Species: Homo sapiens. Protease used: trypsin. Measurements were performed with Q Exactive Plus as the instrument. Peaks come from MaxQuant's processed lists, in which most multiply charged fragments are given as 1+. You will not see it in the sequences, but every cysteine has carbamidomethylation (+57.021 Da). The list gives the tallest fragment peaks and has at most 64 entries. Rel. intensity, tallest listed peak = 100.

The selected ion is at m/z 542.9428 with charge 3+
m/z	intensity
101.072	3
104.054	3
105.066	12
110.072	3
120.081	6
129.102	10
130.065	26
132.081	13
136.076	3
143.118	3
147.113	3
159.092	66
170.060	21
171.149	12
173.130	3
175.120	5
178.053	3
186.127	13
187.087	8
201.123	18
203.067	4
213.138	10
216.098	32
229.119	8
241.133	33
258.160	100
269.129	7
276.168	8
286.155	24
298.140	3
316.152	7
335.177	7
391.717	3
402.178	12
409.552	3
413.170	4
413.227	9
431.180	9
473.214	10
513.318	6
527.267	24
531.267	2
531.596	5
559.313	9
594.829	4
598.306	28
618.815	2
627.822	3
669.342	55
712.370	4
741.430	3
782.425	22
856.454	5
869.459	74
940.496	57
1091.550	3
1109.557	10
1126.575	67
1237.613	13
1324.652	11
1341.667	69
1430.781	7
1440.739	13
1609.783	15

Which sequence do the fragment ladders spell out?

Since the precursor at m/z 542.9428 has charge 3+, its neutral mass is 1625.807 Da.

y series, reading in from the C-terminus, initial value water plus a proton (19.018):
y1 175.120: +156.102 = R
y2 276.168: +101.048 = T
y3 413.227: +137.059 = H
y4 527.267: +114.040 = N
y5 598.306: +71.039 = A
y6 669.342: +71.036 = A
y7 782.425: +113.083 = L/I
y8 869.459: +87.034 = S
y9 940.496: +71.037 = A
y10 1126.575: +186.079 = W
y12 1341.667: +215.092 = possibly N + T, or Q + S
y13 1440.739: +99.072 = V
Final y -> MH+: 186.07 = W

So far the sequence reads WV<215.092>WASLAANHTR, with masses in place of the unread parts. I and L are not distinguished.

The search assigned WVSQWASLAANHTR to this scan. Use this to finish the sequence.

- SQ: calculated 215.091, observed 215.092
The whole peptide comes to 1625.806 Da, against 1625.807 measured.

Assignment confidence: 99%
Peak assignments: 258.160: a2 | 869.459: y8 | 1341.667: y12 | 1126.575: y10 | 159.092: immonium W | 940.496: y9 | 669.342: y6 | 216.098: int. SQ | 598.306: y5 | 286.155: b2 | 527.267: y4 | 782.425: y7 | 201.123: int. SL | 1237.613: y11-NH3 | 1440.739: y13 | 402.178: int. SQW | 1324.652: y12-NH3 | 1109.557: y10-NH3 | 473.214: int. SQWA | 413.227: y3 | 276.168: y2 | 335.177: y6^2 | 175.120: y1 | 101.072: immonium Q | 391.717: y7^2 | 110.072: immonium H | 627.822: y11^2 | 173.130: int. SL-CO | 618.815: y11-H2O^2